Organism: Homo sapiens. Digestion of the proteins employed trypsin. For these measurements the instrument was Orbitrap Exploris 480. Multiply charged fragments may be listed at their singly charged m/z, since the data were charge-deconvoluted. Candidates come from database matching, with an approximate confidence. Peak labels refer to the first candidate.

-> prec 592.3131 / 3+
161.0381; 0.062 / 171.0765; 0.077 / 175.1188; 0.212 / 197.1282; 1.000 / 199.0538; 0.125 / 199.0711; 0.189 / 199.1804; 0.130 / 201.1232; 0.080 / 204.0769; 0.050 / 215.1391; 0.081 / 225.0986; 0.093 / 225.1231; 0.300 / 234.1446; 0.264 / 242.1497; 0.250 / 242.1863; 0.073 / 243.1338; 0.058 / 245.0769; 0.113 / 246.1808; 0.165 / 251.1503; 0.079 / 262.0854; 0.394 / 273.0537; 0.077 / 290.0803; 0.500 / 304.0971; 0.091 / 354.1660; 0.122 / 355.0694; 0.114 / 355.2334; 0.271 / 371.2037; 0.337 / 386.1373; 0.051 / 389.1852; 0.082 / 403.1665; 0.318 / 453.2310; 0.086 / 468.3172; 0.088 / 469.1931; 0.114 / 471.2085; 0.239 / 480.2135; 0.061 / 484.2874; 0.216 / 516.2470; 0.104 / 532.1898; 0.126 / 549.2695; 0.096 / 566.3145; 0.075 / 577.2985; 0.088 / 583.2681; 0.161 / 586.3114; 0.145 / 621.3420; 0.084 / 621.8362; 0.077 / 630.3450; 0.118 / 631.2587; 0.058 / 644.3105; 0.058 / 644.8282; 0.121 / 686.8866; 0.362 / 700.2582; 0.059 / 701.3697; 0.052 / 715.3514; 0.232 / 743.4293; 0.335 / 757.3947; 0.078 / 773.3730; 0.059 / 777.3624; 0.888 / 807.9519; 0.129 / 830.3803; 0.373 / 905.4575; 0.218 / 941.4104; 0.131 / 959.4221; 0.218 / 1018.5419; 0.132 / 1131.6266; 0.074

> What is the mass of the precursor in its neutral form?
In daltons, 1773.917, from (m/z − 1.00728) × 3.

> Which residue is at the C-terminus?
K, lysine.

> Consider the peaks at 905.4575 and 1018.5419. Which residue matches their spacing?
The difference is 113.0844, which corresponds to leucine or isoleucine (L/I), residue mass 113.0841.

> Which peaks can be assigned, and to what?
246.1808 is y2; 549.2695 is y4; 777.3624 is y6; 389.1852 is y6²⁺; 905.4575 is y7; 453.2310 is y7²⁺; 1018.5419 is y8; 1131.6266 is y9; 566.3145 is y9²⁺; 630.3450 is y10²⁺; 686.8866 is y11²⁺; 743.4293 is y12²⁺; 807.9519 is y13²⁺; 290.0803 is b2; 403.1665 is b3; 516.2470 is b4; 644.3105 is b5; 757.3947 is b6; 621.3420 is y10-H2O²⁺; 621.8362 is y10-NH3²⁺; 262.0854 is a2; 586.3114 is precursor-H2O³⁺; 215.1391 is EI-CO internal; 225.1231 is EI-H2O internal; 242.1497 is LQ internal; 242.1863 is LK internal; 243.1338 is EI internal; 304.0971 is C[Carbamidomethyl]E[Methyl] internal; 355.2334 is ILQ internal; 468.3172 is ILQL internal; 532.1898 is PMC[Carbamidomethyl]E[Methyl] internal; 631.2587 is PMC[Carbamidomethyl]E[Methyl]V internal

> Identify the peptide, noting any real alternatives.
C[Carbamidomethyl]EILQLLKPMC[Carbamidomethyl]E[Methyl]VK (prob. 0.90)

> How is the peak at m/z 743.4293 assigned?
The peak at m/z 743.4293 comes from y12²⁺, that is, the last 12 residues (ILQLLKPMCEVK), charge 2+.

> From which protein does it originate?
Serine-protein kinase ATM (ATM, Q13315), residues 1821 to 1834.

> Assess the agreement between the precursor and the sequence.
The theoretical m/z is 592.3136, which gives an error of -0.9 ppm.